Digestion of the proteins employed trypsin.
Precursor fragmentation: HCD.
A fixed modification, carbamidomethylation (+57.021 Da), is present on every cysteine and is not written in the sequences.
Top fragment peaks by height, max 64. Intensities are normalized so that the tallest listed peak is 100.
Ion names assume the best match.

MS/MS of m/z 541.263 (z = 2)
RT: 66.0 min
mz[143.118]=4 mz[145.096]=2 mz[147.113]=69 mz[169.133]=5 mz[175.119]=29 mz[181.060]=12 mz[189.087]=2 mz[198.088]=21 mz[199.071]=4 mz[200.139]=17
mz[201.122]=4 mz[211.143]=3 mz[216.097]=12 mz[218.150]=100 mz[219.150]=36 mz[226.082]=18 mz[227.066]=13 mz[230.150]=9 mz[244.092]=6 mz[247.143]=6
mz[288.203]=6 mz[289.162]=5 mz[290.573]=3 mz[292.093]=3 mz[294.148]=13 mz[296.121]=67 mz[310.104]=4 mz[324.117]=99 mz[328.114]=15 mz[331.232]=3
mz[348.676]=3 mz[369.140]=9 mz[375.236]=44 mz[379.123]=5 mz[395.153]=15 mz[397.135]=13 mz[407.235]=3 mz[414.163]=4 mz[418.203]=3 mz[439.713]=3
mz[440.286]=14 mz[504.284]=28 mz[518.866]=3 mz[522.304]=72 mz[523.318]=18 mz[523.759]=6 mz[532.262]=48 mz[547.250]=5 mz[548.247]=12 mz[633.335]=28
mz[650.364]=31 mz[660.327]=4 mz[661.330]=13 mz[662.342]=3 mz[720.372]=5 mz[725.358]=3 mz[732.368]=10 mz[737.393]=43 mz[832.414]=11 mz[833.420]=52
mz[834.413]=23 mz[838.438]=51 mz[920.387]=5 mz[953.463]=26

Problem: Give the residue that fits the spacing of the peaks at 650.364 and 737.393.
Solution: The step is 87.029; serine (S) has residue mass 87.032 and matches it.

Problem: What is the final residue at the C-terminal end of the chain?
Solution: Residue: arginine (R).

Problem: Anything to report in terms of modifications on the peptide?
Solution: No modifications to list.

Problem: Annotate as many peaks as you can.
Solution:
ion	m/z
y1	175.12
y2	288.20
y3	375.24
y4	522.30
y5	650.36
y6	737.39
y7	838.44
y8	953.46
b2	244.09
y5-NH3	633.34
y6-NH3	720.37
b2-H2O	226.08
b2-NH3	227.07
b3-NH3	328.11
b4-H2O	414.16
a2	216.10
precursor-H2O++	532.26

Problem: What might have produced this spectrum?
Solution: QDTSQFSIR, probability 90%

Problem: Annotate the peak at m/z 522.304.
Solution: The ion y4 gives the peak at m/z 522.304; it corresponds to the last 4 residues (FSIR), charge 1+.

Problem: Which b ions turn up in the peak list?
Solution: b2.

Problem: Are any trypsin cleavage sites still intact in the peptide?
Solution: Count: 0.